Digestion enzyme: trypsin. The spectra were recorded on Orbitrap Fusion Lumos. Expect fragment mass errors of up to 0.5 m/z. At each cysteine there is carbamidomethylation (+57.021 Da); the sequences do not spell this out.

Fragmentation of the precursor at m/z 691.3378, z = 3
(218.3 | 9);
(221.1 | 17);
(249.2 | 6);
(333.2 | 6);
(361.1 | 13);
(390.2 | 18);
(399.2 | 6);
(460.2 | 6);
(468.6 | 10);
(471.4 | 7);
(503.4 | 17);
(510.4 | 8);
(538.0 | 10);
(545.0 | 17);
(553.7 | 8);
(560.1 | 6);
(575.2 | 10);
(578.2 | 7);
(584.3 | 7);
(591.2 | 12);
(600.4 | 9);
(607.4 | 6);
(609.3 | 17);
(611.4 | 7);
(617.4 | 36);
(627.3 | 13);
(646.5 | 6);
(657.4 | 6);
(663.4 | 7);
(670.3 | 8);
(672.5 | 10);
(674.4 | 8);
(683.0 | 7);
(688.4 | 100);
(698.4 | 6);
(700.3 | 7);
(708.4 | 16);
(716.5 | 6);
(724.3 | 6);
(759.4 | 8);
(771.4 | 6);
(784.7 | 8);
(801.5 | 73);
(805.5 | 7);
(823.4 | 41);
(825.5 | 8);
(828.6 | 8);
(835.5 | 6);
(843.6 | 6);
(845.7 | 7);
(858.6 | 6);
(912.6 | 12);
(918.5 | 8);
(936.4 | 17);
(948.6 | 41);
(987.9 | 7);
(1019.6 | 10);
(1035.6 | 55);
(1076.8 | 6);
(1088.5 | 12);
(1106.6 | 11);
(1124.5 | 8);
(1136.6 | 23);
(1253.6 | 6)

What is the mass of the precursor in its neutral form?
Multiplying (m/z − 1.00728) by 3 gives a neutral mass of 2070.992 Da.

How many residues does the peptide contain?
Number of residues: 19.

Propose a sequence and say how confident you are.
TFCEAVDLTSFLANIGDAK
Estimated probability: 99%

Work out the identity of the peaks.
mz,ion
218.3,y2
221.1,a2
249.2,b2
333.2,y3
390.2,y4
503.4,y5
591.2,b5-H2O
600.4,y6-NH3
609.3,b5
617.4,y6
627.3,b11-H2O++
670.3,y7-H2O
683.0,y13++
688.4,y7
708.4,b6
759.4,y15-NH3++ or y15-H2O++
801.5,y8
823.4,b7
912.6,y17++
918.5,b8-H2O
936.4,b8
948.6,y9
1019.6,b9-H2O
1035.6,y10
1106.6,b10-H2O
1124.5,b10
1136.6,y11
1253.6,b11-H2O

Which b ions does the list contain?
b2, b5, b6, b7, b8 and b10.

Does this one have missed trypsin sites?
Zero missed sites.